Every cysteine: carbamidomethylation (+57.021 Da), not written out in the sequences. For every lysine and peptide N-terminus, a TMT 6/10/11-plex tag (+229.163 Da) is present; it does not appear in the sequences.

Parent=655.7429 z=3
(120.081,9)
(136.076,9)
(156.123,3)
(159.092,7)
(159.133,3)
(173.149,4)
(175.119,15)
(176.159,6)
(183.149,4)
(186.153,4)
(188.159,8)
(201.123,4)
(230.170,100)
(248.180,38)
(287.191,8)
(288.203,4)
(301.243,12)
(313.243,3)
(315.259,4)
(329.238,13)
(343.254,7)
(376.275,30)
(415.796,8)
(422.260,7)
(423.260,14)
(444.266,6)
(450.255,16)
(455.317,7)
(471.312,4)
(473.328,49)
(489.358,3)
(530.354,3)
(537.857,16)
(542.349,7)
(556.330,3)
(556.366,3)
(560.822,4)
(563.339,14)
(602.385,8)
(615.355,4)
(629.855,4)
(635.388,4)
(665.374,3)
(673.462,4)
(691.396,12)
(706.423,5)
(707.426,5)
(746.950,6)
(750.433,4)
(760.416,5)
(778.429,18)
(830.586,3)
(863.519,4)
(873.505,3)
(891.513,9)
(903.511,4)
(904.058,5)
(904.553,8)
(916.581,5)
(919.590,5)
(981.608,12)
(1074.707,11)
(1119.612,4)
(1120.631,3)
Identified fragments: 120.081: imm(F); 136.076: imm(Y); 230.170: tag ion; 287.191: b1; 376.275: y1; 415.796: y3++; 422.260: a2; 450.255: b2; 455.317: y2-H2O; 473.328: y2; 537.857: y5++; 563.339: b3; 602.385: internal-PFK; 691.396: b4; 746.950: b9++; 750.433: a5; 760.416: b5-H2O; 778.429: b5; 830.586: y3; 863.519: a6; 873.505: b6-H2O; 891.513: b6; 1074.707: y5
Possible sequences: {"GYIQSLPFKPK": 0.99}
Mods: only the fixed ones
Monoisotopic mass: 1964.2068 Da
Precursor error: +0.1 ppm
Matched intensity: 58%
Cleavages seen: 9 of 10
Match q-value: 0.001
Observed mass: 1964.207 Da
Order not shown by the fragments: P7-F8

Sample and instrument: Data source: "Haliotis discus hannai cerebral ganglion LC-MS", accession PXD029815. Taxon: Haliotis discus hannai. The sample: run type: fraction series; material: cerebral ganglion; time of day: 00:00 (group D) and 12:00 (group L) mixed in TMT set. The digest was prepared with trypsin. Instrument: LTQ FT (fragmentation by HCD).